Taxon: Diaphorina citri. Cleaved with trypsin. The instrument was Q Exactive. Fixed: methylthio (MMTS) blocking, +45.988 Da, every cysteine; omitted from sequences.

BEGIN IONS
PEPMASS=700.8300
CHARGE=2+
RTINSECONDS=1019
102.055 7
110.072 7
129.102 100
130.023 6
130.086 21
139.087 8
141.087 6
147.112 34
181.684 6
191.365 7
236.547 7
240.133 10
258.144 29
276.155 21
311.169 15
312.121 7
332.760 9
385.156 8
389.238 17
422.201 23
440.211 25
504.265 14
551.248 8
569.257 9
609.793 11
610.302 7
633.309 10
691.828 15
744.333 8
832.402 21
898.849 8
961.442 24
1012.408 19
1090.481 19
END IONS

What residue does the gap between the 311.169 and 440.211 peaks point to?
The two peaks differ by 129.042; this matches glutamate (E), residue mass 129.043.

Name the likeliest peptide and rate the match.
[-17.0265]-QAKEEAQEDIEK
Match probability: 99%

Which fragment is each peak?
  102.055 Imm-E
  129.102 y1-H2O
  130.086 y1-NH3
  147.112 y1
  258.144 y2-H2O
  276.155 y2
  311.169 b3
  389.238 y3
  422.201 b4-H2O
  440.211 b4
  504.265 y4
  551.248 b5-H2O
  569.257 b5
  609.793 y10^2
  633.309 y5
  691.828 p-H2O^2
  744.333 y6-NH3
  832.402 y7
  961.442 y8
  1012.408 b9
  1090.481 y9

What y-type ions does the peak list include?
y1, y2, y3, y4, y5, y7, y8, y9 and y10.

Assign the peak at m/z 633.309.
m/z: 633.309 | Ion: y5 | Description: the last 5 residues (EDIEK), charge 1+